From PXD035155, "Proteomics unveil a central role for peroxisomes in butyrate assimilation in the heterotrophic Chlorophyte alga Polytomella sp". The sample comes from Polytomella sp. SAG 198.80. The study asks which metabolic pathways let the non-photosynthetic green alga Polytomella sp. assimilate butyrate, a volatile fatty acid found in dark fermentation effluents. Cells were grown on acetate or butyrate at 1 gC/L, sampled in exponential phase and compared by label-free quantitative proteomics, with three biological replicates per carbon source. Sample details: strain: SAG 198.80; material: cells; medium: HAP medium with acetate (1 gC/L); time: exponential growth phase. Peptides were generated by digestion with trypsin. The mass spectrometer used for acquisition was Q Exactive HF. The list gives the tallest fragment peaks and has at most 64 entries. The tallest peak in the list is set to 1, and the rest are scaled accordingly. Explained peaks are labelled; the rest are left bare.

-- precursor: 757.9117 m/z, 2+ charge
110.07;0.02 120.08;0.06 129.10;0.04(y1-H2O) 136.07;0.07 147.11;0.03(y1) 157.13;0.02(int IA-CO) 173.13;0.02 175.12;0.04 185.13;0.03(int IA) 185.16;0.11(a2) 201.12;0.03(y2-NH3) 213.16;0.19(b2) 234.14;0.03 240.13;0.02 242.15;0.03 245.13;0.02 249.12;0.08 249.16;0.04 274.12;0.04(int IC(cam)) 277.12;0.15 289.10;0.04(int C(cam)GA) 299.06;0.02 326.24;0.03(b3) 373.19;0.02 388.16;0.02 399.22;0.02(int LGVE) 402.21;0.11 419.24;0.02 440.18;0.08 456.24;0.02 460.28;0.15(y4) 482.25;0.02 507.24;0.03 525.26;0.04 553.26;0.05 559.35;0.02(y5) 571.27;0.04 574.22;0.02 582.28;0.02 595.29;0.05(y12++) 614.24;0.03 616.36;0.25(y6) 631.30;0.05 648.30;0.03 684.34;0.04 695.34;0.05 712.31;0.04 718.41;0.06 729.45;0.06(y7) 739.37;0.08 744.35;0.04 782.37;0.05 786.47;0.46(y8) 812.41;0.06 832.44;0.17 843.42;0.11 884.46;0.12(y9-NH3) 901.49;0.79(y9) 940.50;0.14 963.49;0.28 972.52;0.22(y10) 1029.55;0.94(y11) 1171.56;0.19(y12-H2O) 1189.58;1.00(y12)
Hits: {"VLIC(cam)GAN(deam)GLGVEIAK": "99%"}
Mass error: -5.7 ppm
Share of listed intensity explained: 68%
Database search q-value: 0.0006
Neutral mass: 1513.809 Da
Stretches of unproven order: V1-L2, E12-A14